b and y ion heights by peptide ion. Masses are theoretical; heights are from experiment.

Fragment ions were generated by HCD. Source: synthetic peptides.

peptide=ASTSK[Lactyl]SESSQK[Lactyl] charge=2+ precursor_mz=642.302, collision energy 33
BEGIN PEAKS
159.076;54 b2
219.134;1000 y1
347.156;40 b4
347.193;258 y2
382.177;25 b7^2+
434.225;138 y3
521.257;81 y4
547.272;59 b5
563.267;38 y9^2+
737.331;43 y6
763.347;46 b7
850.379;56 b8
END PEAKS

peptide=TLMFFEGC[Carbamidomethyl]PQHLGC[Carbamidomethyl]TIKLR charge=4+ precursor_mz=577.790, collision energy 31
BEGIN PEAKS
175.119;110 y1
215.139;970 b2
288.203;50 y2
315.719;10 y5^2+
346.180;150 b3
395.734;10 y6^2+
416.298;100 y3
424.245;30 y7^2+
441.584;90 y11^3+
480.787;50 y8^2+
493.248;30 b4
494.927;10 y12^3+
513.934;70 y13^3+
529.382;40 y4
549.316;230 y9^2+
556.948;80 y14^3+
605.971;190 y15^3+
613.345;40 y10^2+
630.430;40 y5
654.994;60 y16^3+
661.872;1000 y11^2+
741.887;110 y12^2+
770.398;960 y13^2+
790.460;40 y6
834.919;830 y14^2+
847.482;320 y7
908.453;820 y15^2+
960.566;180 y8
981.987;140 y16^2+
1097.625;110 y9
1322.736;70 y11
END PEAKS

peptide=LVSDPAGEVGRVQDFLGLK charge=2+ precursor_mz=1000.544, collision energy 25
BEGIN PEAKS
577.371;167 y5
793.438;1000 y15^2+
894.468;83 y17^2+
1423.718;167 b14
END PEAKS

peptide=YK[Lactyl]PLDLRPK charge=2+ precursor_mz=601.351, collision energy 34
BEGIN PEAKS
147.113;30 y1
244.166;21 y2
364.187;161 b2
400.267;14 y3
419.761;110 y7^2+
461.239;7 b3
513.351;257 y4
519.819;30 y8^2+
628.378;81 y5
741.462;46 y6
838.515;1000 y7
END PEAKS

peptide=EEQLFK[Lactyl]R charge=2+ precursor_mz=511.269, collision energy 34
BEGIN PEAKS
175.119;1000 y1
259.092;65 b2
375.235;349 y2
387.151;52 b3
522.303;877 y3
635.388;559 y4
763.446;400 y5
892.489;41 y6
END PEAKS

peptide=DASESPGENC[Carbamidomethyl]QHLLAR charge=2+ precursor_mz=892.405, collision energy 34
BEGIN PEAKS
175.119;266 y1
187.071;221 b2
246.156;220 y2
274.103;187 b3
359.240;234 y3
403.146;56 b4
472.324;181 y4
490.178;40 b5
506.261;36 y8^2+
570.783;20 y9^2+
599.293;89 y10^2+
609.383;238 y5
647.820;495 y11^2+
691.336;66 y12^2+
737.442;85 y6
897.472;114 y7
1011.515;278 y8
1140.558;91 y9
1197.579;256 y10
1294.632;1000 y11
1381.664;268 y12
1510.707;54 y13
END PEAKS